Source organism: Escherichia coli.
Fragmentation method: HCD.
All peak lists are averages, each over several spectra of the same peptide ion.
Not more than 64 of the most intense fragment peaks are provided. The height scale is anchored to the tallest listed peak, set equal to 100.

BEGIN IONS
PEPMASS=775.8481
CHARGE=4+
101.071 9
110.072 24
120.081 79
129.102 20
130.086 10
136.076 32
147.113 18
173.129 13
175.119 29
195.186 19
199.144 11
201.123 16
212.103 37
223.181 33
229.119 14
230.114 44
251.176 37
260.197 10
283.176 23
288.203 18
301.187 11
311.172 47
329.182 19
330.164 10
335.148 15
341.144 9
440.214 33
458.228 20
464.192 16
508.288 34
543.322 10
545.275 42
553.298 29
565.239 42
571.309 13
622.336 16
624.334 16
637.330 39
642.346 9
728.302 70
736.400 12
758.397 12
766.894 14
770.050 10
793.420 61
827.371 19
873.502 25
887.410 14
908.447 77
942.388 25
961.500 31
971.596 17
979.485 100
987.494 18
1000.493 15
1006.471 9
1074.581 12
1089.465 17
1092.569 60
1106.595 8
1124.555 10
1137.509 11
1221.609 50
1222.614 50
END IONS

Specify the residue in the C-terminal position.
Arginine (R)

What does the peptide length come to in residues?
Length: 26 residues.

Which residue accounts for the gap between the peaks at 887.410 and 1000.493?
Taking the difference yields 113.083, in agreement with leucine or isoleucine (L/I), residue mass 113.084.

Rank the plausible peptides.
KDAMVPMGGLLC(cam)M(ox)KDNSFFDVYTEC(cam)R (confidence 0.98)

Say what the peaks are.
- 120.081: Imm-F
- 728.302: y5
- 565.239: y4
- 545.275: b5
- 136.076: Imm-Y
- 175.119: y1
- 827.371: y6
- 1089.465: y8
- 464.192: y3
- 1000.493: b10
- 335.148: y2
- 887.410: b9
- 1137.509: b20++

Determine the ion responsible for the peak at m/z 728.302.
The signal at m/z 728.302 corresponds to y5, namely the last 5 residues (YTECR), charge 1+.

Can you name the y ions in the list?
y1, y2, y3, y4, y5, y6 and y8.

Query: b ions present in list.
b5, b9, b10 and b20.